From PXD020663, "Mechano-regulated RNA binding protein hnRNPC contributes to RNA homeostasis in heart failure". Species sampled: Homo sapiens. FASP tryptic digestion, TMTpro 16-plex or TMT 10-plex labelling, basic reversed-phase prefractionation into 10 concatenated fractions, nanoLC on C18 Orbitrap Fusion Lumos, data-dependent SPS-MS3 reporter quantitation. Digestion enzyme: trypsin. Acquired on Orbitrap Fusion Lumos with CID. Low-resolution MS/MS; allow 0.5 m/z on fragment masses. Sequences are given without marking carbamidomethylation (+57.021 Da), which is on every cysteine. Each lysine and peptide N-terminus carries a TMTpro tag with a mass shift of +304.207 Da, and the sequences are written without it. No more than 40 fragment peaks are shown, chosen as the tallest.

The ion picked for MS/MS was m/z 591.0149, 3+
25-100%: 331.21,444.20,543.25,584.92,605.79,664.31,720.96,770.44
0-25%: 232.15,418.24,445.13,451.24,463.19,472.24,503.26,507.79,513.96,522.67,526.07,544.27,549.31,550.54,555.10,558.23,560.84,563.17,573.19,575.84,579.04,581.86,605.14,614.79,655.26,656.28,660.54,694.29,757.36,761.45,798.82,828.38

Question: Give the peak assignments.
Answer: y2 = 232.15, y3 = 331.21, y4 = 444.20, y5 = 543.25, y6 = 656.28, y7 = 757.36, y8 = 828.38, y10 2+ = 522.67, b1 = 418.24, b7 2+ = 507.79, b8 2+ = 558.23, b9 2+ = 614.79, b10 2+ = 664.31, b11 2+ = 720.96, b12 2+ = 770.44, b13 2+ = 798.82, b8-H2O 2+ = 549.31, b9-H2O 2+ = 605.79, b10-H2O 2+ = 655.26, b12-H2O 2+ = 761.45, prec-H2O 3+ = 584.92, y4 isotope = 445.13, y5 isotope = 544.27

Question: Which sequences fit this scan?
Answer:
1) IPPDSEATLVLVGR (0.99)

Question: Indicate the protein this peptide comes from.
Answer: Band 3 anion transport protein (SLC4A1, P02730), residues 220 to 233.

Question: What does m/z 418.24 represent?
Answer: The signal at m/z 418.24 is annotated b1: the first residue (I), charge 1+.